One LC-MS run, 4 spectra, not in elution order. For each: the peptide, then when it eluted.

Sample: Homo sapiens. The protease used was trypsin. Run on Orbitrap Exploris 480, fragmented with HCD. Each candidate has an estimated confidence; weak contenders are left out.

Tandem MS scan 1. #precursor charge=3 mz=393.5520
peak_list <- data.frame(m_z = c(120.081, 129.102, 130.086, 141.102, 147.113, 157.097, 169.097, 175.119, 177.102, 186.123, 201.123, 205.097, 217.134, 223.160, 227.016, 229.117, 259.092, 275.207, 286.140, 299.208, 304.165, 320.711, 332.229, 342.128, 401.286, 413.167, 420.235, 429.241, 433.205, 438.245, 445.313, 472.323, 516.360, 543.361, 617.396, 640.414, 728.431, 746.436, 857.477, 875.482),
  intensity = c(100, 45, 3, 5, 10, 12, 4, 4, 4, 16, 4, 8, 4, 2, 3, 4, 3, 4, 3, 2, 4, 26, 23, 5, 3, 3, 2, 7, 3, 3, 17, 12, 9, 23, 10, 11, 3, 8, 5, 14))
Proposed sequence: FGVEETAIGKK
Probability: 99%
Identified fragments:
| m/z | ion |
|---|---|
| 120.081 | immonium F |
| 129.102 | y1-18 |
| 130.086 | y1-17 |
| 147.113 | y1 |
| 157.097 | internal GV |
| 177.102 | a2 |
| 186.123 | internal GK |
| 201.123 | internal VE-28 |
| 205.097 | b2 |
| 223.160 | y4(2+) |
| 229.117 | internal VE |
| 259.092 | internal EE |
| 275.207 | y2 |
| 286.140 | internal GVE |
| 299.208 | internal IGK |
| 304.165 | b3 |
| 332.229 | y3 |
| 429.241 | y8-18(2+) |
| 433.205 | b4 |
| 438.245 | y8(2+) |
| 445.313 | y4 |
| 617.396 | y6 |
| 728.431 | y7-18 |
| 746.436 | y7 |
| 857.477 | y8-18 |
| 875.482 | y8 |
RT (min): 33.8

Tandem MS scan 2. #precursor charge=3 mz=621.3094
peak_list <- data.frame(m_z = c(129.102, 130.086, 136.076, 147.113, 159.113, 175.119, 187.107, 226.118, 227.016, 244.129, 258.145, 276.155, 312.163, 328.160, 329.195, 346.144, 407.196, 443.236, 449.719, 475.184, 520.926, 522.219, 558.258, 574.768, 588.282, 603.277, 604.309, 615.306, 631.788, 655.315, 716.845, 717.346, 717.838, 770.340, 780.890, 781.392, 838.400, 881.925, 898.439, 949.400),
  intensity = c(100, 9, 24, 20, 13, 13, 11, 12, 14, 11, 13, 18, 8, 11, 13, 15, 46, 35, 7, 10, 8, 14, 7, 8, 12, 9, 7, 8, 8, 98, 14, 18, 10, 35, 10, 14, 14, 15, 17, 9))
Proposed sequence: VSN[Deamidated]KGLNSYKDPDNPGR
Probability: 85%
Identified fragments:
| m/z | ion |
|---|---|
| 136.076 | immonium Y |
| 159.113 | a2 |
| 175.119 | y1 |
| 187.107 | b2 |
| 244.129 | b5(2+) |
| 312.163 | y3-17 |
| 328.160 | y6(2+) |
| 329.195 | y3 |
| 443.236 | y4 |
| 449.719 | y8(2+) |
| 520.926 | y14(3+) |
| 558.258 | y5 |
| 574.768 | y10(2+) |
| 588.282 | y16(3+) |
| 604.309 | b11(2+) |
| 615.306 | precursor-18(3+) |
| 631.788 | y11(2+) |
| 655.315 | y6 |
| 716.845 | y13(2+) |
| 717.346 | y13(2+) M+1 |
| 770.340 | y7 |
| 780.890 | y14(2+) |
| 781.392 | y14(2+) M+1 |
| 838.400 | y15(2+) |
| 881.925 | y16(2+) |
| 898.439 | y8 |
RT (min): 15.9

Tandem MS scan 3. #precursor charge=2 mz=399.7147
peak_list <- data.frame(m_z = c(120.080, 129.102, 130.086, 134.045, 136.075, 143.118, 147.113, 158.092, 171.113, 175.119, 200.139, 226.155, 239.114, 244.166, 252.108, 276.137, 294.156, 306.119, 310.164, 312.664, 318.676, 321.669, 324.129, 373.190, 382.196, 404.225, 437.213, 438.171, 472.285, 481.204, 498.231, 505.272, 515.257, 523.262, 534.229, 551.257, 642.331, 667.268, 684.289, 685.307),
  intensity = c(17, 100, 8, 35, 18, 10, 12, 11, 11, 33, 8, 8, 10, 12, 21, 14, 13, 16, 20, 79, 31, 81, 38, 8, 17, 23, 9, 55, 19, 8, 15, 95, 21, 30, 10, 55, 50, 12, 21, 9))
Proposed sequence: GVHTQTR
Probability: 98%
Identified fragments:
| m/z | ion |
|---|---|
| 129.102 | a2 |
| 158.092 | y1-17 |
| 175.119 | y1 |
| 239.114 | internal HT |
| 294.156 | b3 |
| 321.669 | y5(2+) |
| 404.225 | y3 |
| 505.272 | y4 |
| 523.262 | b5 |
| 642.331 | y5 |
RT (min): 13.0

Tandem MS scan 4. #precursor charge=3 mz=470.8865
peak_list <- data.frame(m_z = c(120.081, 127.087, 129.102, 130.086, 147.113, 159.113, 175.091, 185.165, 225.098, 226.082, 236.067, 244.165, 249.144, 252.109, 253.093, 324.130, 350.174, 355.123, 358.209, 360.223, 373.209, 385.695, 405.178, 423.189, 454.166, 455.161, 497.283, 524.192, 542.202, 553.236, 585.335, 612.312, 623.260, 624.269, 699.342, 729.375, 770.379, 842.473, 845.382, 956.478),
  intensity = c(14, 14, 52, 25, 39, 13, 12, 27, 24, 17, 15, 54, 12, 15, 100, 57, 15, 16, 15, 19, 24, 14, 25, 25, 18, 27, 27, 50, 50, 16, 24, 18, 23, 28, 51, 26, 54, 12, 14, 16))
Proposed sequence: DHAMSVASDHNVK
Probability: 99%
Identified fragments:
| m/z | ion |
|---|---|
| 129.102 | y1-18 |
| 130.086 | y1-17 |
| 147.113 | y1 |
| 225.098 | a2 |
| 249.144 | y4(2+) |
| 252.109 | internal HN |
| 253.093 | b2 |
| 324.130 | b3 |
| 350.174 | y6(2+) |
| 360.223 | y3 |
| 385.695 | y7(2+) |
| 454.166 | internal SDHN |
| 497.283 | y4 |
| 524.192 | b5-18 |
| 542.202 | b5 |
| 612.312 | y5 |
| 623.260 | b6-18 |
| 699.342 | y6 |
| 770.379 | y7 |
| 956.478 | y9 |
RT (min): 16.2